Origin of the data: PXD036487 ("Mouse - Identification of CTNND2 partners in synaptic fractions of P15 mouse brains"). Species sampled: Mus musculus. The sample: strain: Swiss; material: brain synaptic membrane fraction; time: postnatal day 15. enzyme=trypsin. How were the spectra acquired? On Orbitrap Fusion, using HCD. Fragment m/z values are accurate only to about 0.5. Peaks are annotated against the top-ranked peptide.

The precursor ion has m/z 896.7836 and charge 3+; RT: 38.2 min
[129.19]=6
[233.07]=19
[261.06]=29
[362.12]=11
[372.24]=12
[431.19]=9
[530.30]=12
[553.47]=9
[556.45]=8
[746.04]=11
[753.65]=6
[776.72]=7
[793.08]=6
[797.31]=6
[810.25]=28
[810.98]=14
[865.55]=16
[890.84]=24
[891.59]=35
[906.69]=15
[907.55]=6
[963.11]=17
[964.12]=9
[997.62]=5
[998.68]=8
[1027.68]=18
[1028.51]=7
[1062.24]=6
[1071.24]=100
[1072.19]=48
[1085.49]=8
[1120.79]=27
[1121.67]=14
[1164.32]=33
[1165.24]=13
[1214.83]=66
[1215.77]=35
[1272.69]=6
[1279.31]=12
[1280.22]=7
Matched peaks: y3 +PQK = 372.24, y5 +AS = 530.30, y8 +PVA = 797.31, y15++ = 793.08, y17++ +QV = 906.69, y18++ +I = 963.11, y19++ +E = 1027.68, y20++ +S = 1071.24, y21++ +V = 1120.79, y22++ +S = 1164.32, y22+++ = 776.72, y23++ +T = 1214.83, y23+++ = 810.25, y24++ +E = 1279.31, b2 +ME = 261.06, b3 +T = 362.12, y1-H2O = 129.19, y20-H2O++ = 1062.24, b4-H2O = 431.19, a2 = 233.07, precursor-H2O+++ = 890.84
Sequence: METSVSEIQVETKDEKGPVAASPQK
Match confidence: confident, 99%
Elemental formula: C113H190N30O43S
Explained intensity: 64%
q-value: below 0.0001
Protein match: A-kinase anchor protein 5 (Akap5, D3YVF0)
Location: 1-25
Observed mass: 2687.329 Da
Residues whose order the peaks leave open: Q9-V10, E11-G17, P18-A20, A21-S22, P23-K25